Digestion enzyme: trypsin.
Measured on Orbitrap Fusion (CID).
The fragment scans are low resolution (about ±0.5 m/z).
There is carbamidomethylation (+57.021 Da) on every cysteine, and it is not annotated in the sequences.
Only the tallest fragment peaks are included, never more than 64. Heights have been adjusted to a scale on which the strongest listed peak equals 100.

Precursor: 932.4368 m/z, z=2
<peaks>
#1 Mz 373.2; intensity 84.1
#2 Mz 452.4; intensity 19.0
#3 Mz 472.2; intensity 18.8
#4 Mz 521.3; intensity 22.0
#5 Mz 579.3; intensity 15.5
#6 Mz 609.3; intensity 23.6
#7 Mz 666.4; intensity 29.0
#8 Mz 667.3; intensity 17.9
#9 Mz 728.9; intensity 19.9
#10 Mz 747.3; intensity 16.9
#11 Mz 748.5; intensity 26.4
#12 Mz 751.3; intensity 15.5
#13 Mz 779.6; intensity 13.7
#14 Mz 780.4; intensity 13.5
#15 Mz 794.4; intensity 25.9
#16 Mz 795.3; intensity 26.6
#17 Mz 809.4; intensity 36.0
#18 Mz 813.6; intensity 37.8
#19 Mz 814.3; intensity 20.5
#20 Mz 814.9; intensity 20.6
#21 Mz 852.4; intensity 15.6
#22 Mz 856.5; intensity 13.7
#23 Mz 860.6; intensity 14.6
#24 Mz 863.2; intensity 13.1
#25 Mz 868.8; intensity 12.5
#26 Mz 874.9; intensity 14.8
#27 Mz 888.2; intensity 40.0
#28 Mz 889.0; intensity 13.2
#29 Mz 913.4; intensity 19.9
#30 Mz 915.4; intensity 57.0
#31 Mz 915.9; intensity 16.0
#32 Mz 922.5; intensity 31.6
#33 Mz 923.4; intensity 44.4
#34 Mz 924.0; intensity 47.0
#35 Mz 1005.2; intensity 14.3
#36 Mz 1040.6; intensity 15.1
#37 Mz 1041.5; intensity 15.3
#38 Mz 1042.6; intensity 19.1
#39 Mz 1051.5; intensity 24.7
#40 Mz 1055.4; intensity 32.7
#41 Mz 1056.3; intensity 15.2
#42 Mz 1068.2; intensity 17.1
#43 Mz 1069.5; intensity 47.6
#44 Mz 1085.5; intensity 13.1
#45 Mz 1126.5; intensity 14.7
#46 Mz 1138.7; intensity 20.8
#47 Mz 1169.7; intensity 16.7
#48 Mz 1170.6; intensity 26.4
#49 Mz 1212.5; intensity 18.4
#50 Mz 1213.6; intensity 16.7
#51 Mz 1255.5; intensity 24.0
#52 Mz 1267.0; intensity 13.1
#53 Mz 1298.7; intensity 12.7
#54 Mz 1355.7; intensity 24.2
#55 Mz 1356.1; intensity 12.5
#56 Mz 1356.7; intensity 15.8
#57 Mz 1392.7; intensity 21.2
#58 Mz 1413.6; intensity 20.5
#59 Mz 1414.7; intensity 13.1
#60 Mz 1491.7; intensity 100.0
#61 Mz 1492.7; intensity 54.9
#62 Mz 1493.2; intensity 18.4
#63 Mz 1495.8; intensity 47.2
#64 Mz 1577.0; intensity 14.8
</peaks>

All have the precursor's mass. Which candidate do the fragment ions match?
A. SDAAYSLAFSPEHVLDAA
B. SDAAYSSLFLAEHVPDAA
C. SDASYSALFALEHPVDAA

It is B, SDAAYSSLFLAEHVPDAA.

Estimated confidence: secure
Fragment matches:
y4: 373.2
y5: 472.2
y6: 609.3
y8: 809.4
y9: 922.5
y10: 1069.5
y13: 1356.7
b8: 795.3
b10: 1055.4
b11: 1126.5
b12: 1255.5
b13: 1392.7
b14: 1491.7
b16(2+): 852.4
b17(2+): 888.2
y10-H2O: 1051.5
p-H2O(2+): 923.4
b10+i: 1056.3
b14+i: 1492.7